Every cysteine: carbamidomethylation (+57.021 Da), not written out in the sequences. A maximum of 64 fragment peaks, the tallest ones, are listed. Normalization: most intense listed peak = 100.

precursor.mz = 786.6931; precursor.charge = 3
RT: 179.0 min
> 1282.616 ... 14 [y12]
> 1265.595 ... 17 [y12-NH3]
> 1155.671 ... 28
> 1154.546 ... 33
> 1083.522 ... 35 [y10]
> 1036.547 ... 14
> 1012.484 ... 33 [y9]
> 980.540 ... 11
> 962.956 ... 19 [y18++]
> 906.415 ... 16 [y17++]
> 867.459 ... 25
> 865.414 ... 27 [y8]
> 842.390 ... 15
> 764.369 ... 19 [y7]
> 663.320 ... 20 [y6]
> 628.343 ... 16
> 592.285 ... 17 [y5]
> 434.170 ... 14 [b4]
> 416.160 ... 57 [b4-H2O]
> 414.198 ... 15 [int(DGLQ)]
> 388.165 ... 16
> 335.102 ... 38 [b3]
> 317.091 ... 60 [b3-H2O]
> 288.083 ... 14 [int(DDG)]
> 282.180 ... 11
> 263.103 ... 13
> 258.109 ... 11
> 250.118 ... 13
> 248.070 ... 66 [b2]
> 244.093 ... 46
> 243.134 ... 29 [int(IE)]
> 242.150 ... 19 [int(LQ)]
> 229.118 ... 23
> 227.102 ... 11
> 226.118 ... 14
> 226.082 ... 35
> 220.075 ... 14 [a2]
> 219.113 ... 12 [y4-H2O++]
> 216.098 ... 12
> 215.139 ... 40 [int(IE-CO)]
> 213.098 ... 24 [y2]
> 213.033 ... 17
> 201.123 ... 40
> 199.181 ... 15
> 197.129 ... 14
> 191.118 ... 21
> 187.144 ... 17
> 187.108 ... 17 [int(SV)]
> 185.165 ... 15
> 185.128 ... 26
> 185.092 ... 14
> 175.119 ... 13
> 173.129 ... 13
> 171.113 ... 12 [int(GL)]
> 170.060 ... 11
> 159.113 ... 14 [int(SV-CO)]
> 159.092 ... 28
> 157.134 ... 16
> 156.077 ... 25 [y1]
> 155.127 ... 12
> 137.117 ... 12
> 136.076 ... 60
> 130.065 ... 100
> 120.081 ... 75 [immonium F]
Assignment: SCSVIEDDGLQAAFTTAHELGH
Match confidence: 0.99
Could also be: n/a
Mods: only the fixed ones
Precursor error: -0.8 ppm
Order taken from the database: S1-C2, E6-L10, Q11-A12, H18-L20

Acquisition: The sample originates from Homo sapiens. Conditions of this sample: strain: RPE-1; material: cells; time: 32 h chase. The experiment used HCD for fragmentation.